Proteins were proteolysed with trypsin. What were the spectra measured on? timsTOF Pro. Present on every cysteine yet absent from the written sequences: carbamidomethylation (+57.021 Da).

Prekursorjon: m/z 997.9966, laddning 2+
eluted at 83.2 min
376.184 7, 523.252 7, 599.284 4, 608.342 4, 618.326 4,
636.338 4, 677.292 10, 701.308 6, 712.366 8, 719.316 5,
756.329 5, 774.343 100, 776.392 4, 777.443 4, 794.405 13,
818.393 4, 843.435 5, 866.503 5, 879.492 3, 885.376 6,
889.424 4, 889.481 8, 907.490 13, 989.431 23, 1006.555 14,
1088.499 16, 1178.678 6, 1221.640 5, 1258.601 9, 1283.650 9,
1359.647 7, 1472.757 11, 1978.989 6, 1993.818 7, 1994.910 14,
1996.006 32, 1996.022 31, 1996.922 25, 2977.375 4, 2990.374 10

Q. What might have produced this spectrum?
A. EVFFLTGIVSQPPGTDCK (0.99)

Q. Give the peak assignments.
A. 677.292 y6 | 774.343 y7 +P | 989.431 y9 +SQ | 1088.499 y10 +V | 1258.601 y12 +GI | 1359.647 y13 +T | 376.184 b3 +EVF | 523.252 b4 +F | 636.338 b5 +L | 794.405 b7 +TG | 907.490 b8 +I | 1006.555 b9 +V | 1221.640 b11 +SQ | 1472.757 b14 +PPG | 756.329 y7-H2O | 885.376 y8-NH3 | 618.326 b5-H2O | 776.392 b7-H2O | 889.481 b8-H2O | 608.342 a5 | 879.492 a8

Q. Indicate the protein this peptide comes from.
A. Protein Z, vitamin K-dependent plasma glycoprotein a (A0A8C2HN96, Cyprinus carpio), residues 274 to 291 (not unique: other genes encoding it, 2).

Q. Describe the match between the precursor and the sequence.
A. The computed m/z is 997.9982; the error is therefore -1.6 ppm.